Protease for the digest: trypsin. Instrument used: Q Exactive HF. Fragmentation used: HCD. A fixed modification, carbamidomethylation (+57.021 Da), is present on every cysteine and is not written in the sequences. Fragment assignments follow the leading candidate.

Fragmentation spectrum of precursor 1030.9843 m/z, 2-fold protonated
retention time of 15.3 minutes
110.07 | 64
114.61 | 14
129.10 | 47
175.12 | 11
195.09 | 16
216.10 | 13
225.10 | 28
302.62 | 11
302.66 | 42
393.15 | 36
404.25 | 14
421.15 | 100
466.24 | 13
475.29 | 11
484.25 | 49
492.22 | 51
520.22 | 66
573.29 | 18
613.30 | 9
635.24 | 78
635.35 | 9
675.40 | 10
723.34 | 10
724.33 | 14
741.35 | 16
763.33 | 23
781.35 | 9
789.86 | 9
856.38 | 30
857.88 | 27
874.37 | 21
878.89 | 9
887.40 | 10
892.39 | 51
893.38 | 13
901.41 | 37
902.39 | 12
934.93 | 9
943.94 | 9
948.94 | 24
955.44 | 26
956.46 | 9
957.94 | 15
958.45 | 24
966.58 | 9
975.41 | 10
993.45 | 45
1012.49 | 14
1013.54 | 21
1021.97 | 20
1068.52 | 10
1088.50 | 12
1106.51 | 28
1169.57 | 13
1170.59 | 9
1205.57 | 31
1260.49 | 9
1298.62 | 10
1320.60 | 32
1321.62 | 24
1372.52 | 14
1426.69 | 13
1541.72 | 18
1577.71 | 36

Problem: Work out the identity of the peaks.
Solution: 484.25 y5, 613.30 y6, 741.35 y7, 856.38 y8, 955.44 y9, 1068.52 y10, 1169.57 y11, 1298.62 y12, 1426.69 y13, 1541.72 y14, 421.15 b4, 520.22 b5, 635.24 b6, 763.33 b7, 892.39 b8, 1106.51 b10, 1205.57 b11, 1320.60 b12, 1577.71 b14, 857.88 b15^2, 901.41 b16^2, 957.94 b17^2, 993.45 b18^2, 466.24 y5-18, 723.34 y7-18, 724.33 y7-17, 874.37 b8-18, 975.41 b9-18, 1088.50 b10-18, 948.94 b17-18^2, 393.15 a4, 492.22 a5, 1021.97 precursor-18^2, 195.09 internal GH, 225.10 internal HS, 110.07 imm H

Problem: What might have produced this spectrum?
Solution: [-17.0265]-QDGHVDKETIVDQEHSLAG
Match confidence: firm

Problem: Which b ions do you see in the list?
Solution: b4, b5, b6, b7, b8, b10, b11, b12, b14, b15, b16, b17 and b18.